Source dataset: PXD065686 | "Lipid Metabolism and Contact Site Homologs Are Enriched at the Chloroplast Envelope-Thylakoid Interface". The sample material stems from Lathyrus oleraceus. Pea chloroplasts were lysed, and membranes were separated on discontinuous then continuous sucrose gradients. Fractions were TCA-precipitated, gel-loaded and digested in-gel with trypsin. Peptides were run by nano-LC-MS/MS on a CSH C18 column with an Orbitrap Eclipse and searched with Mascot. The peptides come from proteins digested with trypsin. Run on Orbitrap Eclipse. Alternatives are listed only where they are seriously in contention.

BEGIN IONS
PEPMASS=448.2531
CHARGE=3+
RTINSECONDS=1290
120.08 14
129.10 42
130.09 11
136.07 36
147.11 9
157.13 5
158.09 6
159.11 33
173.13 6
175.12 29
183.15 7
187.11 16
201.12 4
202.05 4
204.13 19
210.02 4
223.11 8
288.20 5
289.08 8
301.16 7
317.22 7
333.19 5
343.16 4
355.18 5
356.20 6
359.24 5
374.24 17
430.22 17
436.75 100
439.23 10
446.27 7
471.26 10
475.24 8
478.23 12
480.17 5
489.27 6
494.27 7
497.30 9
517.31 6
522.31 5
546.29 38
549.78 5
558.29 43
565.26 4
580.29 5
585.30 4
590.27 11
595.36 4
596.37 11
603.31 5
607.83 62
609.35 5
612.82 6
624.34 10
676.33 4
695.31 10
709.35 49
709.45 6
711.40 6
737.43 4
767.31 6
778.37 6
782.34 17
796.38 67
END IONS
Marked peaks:
| m/z | ion |
|---|---|
| 175.12 | y1 |
| 288.20 | y2 |
| 359.24 | y3 |
| 603.31 | y5 |
| 436.75 | y7++ |
| 494.27 | y8++ |
| 558.29 | y9++ |
| 607.83 | y10++ |
| 471.26 | b4 |
| 158.09 | y1-NH3 |
| 585.30 | y5-H2O |
| 549.78 | y9-NH3++ |
| 343.16 | internal VQD |
Best candidate: KVQDIRDEALR 99%
Chemical formula: C56H99N19O19; Precursor error: +0.7 ppm; Explained intensity: 31%; Backbone bonds with an ion: 8 of 10; Neutral mass: 1341.737 Da; Order not fixed by the main ion series: I5-R6, D7-E8